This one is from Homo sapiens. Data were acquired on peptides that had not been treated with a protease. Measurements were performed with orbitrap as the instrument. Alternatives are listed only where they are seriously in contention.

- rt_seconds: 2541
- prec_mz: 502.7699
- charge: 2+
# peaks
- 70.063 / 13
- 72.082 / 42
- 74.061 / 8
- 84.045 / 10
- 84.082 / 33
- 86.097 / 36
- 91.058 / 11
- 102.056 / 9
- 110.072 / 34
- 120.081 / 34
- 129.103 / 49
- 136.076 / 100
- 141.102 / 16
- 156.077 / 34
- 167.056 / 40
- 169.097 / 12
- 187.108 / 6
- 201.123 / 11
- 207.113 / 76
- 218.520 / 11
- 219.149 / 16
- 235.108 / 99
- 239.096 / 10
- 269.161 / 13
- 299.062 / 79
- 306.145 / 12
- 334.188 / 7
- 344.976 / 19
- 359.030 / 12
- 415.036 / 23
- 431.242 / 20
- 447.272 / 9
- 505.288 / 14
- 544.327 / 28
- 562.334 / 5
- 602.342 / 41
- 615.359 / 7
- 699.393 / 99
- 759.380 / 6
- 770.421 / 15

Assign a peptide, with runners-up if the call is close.
YAAPPHVIH (confidence 0.99)

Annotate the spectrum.
| m/z | ion |
|---|---|
| 156.08 | y1 |
| 269.16 | y2 |
| 505.29 | y4 |
| 602.34 | y5 |
| 699.39 | y6 |
| 235.11 | b2 |
| 306.15 | b3 |
| 207.11 | a2 |
| 141.10 | int(AP-CO) |
| 169.10 | int(AP) |
| 334.19 | int(PHV) |
| 431.24 | int(PPHV) |
| 447.27 | int(PHVI) |
| 544.33 | int(PPHVI) |
| 72.08 | imm(V) |
| 86.10 | imm(L/I) |
| 110.07 | imm(H) |
| 136.08 | imm(Y) |

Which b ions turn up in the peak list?
b2 and b3.

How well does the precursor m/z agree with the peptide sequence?
Computed m/z 502.7693, giving +1.3 ppm error.

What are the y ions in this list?
y1, y2, y4, y5 and y6.